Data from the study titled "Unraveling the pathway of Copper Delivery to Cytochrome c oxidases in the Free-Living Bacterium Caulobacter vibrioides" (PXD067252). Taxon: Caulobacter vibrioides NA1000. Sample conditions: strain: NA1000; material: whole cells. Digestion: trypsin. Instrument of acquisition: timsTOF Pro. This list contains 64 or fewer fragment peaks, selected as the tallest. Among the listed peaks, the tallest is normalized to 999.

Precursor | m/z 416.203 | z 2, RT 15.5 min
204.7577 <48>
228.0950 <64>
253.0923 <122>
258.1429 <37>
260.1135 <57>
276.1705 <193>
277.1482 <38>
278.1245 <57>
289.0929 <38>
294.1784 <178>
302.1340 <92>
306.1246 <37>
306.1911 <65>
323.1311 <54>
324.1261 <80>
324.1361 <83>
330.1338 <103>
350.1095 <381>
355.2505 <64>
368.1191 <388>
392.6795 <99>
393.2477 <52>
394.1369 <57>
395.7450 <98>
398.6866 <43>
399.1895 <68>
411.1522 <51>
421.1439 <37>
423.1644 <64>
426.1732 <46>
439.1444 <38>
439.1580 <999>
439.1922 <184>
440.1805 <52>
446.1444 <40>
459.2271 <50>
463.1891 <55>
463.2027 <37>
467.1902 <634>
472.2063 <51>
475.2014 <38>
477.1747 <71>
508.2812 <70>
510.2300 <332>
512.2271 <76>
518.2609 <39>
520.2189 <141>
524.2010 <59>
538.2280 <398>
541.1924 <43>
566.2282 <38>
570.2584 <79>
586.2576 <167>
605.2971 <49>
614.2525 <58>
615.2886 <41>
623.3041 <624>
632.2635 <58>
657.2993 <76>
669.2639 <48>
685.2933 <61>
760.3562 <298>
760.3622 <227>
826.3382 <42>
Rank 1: AHDDVFK
Certainty: 0.99
Molecular formula: C37H54N10O12
Bond coverage: 6 of 6
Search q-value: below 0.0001
Observed mass: 830.391 Da
Annotated peaks: 294.1784 -> y2+ +FK, 393.2477 -> y3+ +V, 508.2812 -> y4+ +D, 623.3041 -> y5+ +D, 760.3622 -> y6+ +H, 324.1261 -> b3+ +AHD, 439.1580 -> b4+ +D, 538.2280 -> b5+ +V, 685.2933 -> b6+ +F, 276.1705 -> y2-H2O+, 605.2971 -> y5-H2O+, 306.1246 -> b3-H2O+, 421.1439 -> b4-H2O+, 520.2189 -> b5-H2O+, 510.2300 -> a5+, 657.2993 -> a6+, 368.1191 -> internal HDD, 467.1902 -> internal HDDV